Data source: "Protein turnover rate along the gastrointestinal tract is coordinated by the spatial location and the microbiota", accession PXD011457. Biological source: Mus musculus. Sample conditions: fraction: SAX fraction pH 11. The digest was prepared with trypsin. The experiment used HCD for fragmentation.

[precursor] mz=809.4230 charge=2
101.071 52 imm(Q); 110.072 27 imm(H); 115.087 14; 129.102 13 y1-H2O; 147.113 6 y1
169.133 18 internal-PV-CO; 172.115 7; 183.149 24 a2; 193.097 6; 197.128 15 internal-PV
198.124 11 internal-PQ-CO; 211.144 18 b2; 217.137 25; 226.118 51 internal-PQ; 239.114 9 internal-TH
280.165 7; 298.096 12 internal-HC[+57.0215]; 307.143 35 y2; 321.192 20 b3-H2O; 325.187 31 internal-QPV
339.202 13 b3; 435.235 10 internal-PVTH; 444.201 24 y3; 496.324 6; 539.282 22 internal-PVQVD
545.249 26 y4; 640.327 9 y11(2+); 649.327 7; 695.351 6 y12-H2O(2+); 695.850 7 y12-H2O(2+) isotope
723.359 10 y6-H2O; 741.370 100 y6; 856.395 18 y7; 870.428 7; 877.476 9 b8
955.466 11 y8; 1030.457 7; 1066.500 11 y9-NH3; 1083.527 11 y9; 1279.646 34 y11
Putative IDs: {"LPQPVQVDPVTHC[+57.0215]K": "firm, 99%"}
Calculated monoisotopic mass: 1616.8345 Da
Mass error: -1.9 ppm
Intensity explained: 88%
Backbone bonds with an ion: 10 of 13
Protein: Integrin beta-1 (Itgb1, P09055)
Organism: Mus musculus